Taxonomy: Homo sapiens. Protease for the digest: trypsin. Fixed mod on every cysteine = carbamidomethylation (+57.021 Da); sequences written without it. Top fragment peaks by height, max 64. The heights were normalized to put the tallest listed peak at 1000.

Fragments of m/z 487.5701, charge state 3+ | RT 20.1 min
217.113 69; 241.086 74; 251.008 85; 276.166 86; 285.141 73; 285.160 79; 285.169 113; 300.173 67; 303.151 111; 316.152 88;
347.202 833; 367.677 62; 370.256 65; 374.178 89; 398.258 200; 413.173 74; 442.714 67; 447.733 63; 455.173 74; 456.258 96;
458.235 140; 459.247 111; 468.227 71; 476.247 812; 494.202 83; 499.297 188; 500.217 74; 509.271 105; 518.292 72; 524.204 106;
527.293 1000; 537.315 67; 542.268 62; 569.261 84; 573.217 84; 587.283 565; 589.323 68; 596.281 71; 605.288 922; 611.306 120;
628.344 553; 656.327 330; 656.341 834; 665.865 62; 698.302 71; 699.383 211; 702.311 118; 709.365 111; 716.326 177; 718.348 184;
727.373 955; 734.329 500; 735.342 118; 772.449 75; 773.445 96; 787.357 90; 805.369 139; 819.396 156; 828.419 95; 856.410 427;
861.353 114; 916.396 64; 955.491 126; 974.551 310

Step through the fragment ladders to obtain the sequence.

Precursor neutral mass is 1459.688 Da (m/z 487.5701, charge state 3+).

Starting from water plus a proton (19.018), the y series reads from the C-terminus:
y2 276.166: +257.148 = possibly E + K, or R + T (order not shown)
y3 347.202: +71.036 = A
y4 476.247: +129.045 = E
y5 605.288: +129.041 = E
y6 734.329: +129.041 = E
y7 805.369: +71.040 = A
Mass difference, last y ion to MH+: 655.33 = an unread stretch

b ions read from the N-terminal end; the starting point is a proton (1.007):
b2 285.169: +284.162 = possibly Q + R (order not shown)
b3 398.258: +113.089 = L/I
b4 527.293: +129.035 = E
b5 656.341: +129.048 = E
b6 727.373: +71.032 = A
b7 856.410: +129.037 = E

Putting the steps together: [gap 284.162]LEEAEEEA[gap 257.148]. This is not a full sequence. Read L as L or I.

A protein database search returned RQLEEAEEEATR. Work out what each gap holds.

284.162 = RQ (calculated 284.160)
257.148 = TR (calculated 257.149)
Total: 1459.690 Da calculated, 1459.688 Da from the precursor.

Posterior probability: 99%
Ions assigned: {"276.17": "y2", "285.17": "b2", "303.15": "y5++", "347.20": "y3", "367.68": "y6++", "370.26": "a3", "398.26": "b3", "458.24": "y4-H2O", "476.25": "y4", "499.30": "a4", "527.29": "b4", "587.28": "y5-H2O", "605.29": "y5", "628.34": "a5", "656.34": "b5", "699.38": "a6", "709.37": "b6-H2O", "716.33": "y6-H2O", "727.37": "b6", "734.33": "y6", "787.36": "y7-H2O", "805.37": "y7", "828.42": "a7", "856.41": "b7", "916.40": "y8-H2O"}